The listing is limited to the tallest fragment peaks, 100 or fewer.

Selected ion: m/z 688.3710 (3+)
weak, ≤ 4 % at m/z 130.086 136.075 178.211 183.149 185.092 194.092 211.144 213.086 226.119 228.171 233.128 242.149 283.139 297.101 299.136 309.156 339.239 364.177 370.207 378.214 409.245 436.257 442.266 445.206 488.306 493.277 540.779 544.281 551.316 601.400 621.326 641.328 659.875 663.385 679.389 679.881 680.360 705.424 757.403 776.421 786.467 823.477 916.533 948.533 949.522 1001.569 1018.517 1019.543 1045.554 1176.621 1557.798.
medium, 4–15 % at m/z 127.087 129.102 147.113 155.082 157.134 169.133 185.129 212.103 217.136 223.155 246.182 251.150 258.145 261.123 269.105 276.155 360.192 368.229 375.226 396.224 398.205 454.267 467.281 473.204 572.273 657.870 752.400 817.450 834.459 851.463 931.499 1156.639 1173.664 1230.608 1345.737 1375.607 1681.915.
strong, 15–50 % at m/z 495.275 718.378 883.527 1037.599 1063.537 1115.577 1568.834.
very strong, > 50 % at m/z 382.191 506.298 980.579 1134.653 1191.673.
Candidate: IMHIPLKDPSNVPDPYVK (high)
Mods: none | Calculated monoisotopic mass: 2062.0921 Da | Precursor error: -0.5 ppm | Explained intensity: 39% | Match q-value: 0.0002 | Order taken from the database: I1-H3, P5-K7
Assigned peaks:
147.113	y1
246.182	y2
409.245	y3
506.298	y4
621.326	y5
718.378	y6
817.450	y7
931.499	y8
1018.517	y9
1115.577	y10
1230.608	y11
1568.834	y14
1681.915	y15
382.191	b3
495.275	b4
948.533	b8
1345.737	b12
1557.798	b14
129.102	y1-H2O
130.086	y1-NH3
228.171	y2-H2O
364.177	b3-H2O
217.136	a2
467.281	a4
299.136	internal PSN
339.239	internal PLK
360.192	internal PYV
398.205	internal PSNV
454.267	internal PLKD
473.204	internal PDPY
551.316	internal PLKDP
572.273	internal PDPYV
136.075	immonium Y

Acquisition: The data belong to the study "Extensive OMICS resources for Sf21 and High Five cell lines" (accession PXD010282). Species listed for the study: Spodoptera frugiperda and Trichoplusia ni. Recorded for this sample: strain: High Five; material: cells; extract: tryptic peptides, high pH reversed-phase prefractionated; method: MaxQuant Andromeda peak list, HCD FTMS. The protease used was trypsin. Fragment m/z values are singly charged equivalents where a charge could be assigned, and as recorded otherwise.